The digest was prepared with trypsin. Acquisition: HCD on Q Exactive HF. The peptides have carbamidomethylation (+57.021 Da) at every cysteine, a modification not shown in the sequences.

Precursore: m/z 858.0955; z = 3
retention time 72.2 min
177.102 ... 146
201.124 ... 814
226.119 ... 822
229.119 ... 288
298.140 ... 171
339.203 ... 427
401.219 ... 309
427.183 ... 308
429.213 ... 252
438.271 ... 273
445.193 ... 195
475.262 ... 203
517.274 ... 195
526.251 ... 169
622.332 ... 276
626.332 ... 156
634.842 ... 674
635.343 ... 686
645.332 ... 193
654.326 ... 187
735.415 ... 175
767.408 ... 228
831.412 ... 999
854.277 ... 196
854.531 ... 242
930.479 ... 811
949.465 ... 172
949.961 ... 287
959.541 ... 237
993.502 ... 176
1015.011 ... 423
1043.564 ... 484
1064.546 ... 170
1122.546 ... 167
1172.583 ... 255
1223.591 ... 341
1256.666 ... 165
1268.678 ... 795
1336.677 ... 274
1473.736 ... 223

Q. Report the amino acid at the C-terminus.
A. That is arginine (R).

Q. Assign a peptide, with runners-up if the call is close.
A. DLDTVLQQWHLTEEELFAQTR
Assignment confidence: confident, 99%

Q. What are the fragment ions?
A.
- y(4)+, 475.262
- y(5)+, 622.332
- y(6)+, 735.415
- y(8)+, 993.502
- y(9)+, 1122.546
- y(10)+, 1223.591
- y(11)+, 1336.677
- y(12)+, 1473.736
- y(16)++, 1015.011
- y(17)++, 1064.546
- y(19)++, 1172.583
- b(2)+, 229.119
- b(4)+, 445.193
- y(15)-H2O++, 949.465
- y(15)-NH3++, 949.961
- b(4)-H2O+, 427.183
- b(5)-H2O+, 526.251
- a(2)+, 201.124
Probably mixed in: QLGFPQIVWQNEVR/2 at m/z 857.46, with y(4)+ 517.274, y(5)+ 645.332, y(6)+ 831.412, y(7)+ 930.479, y(8)+ 1043.564, y(10)+ 1268.678